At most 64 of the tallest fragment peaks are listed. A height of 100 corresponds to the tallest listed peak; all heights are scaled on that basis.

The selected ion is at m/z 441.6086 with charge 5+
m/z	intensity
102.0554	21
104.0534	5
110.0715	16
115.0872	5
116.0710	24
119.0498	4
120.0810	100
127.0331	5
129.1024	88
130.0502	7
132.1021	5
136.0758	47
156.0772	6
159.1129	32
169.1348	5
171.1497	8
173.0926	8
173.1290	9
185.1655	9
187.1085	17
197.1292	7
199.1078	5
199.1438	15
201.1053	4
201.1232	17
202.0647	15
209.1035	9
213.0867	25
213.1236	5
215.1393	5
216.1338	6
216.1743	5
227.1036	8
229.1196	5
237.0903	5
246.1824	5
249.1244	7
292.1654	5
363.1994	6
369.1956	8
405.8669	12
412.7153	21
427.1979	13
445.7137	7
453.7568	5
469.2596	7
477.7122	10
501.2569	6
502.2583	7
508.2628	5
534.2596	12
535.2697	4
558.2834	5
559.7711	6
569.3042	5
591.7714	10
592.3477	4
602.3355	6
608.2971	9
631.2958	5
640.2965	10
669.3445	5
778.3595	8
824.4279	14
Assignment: YKVEEEFPDLSKHNNHM(+15.99)A - 90%
Mass error: +2.8 ppm | Explained intensity: 39% | From protein: creatine kinase (C7ASM1) | Location: 14-31 | Measured neutral mass: 2203.007 Da
Ions assigned: 237.0903 -> y2+, 477.7122 -> y8++, 534.2596 -> y9++, 591.7714 -> y10++, 640.2965 -> y11++, 427.1979 -> y11+++, 292.1654 -> b2+, 778.3595 -> b6+, 173.0926 -> y2-CH4SO+, 445.7137 -> y8-CH4SO++, 559.7711 -> y10-CH4SO++, 608.2971 -> y11-CH4SO++, 631.2958 -> y11-H2O++, 502.2583 -> b4-H2O+, 102.0554 -> imm. E, 104.0534 -> imm. M, 110.0715 -> imm. H, 120.0810 -> imm. F, 136.0758 -> imm. Y

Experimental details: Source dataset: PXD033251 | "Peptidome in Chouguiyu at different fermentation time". The biological source of the sample is Siniperca chuatsi. Recorded for this sample: material: fermented fish (Chouguiyu); treatment: spontaneous fermentation; time: 8 days fermentation; extract: peptide extract (0.01 M HCl, ethanol deproteinised). Protease digestion: not performed. The instrument in this experiment was Q Exactive HF; ions were fragmented by HCD.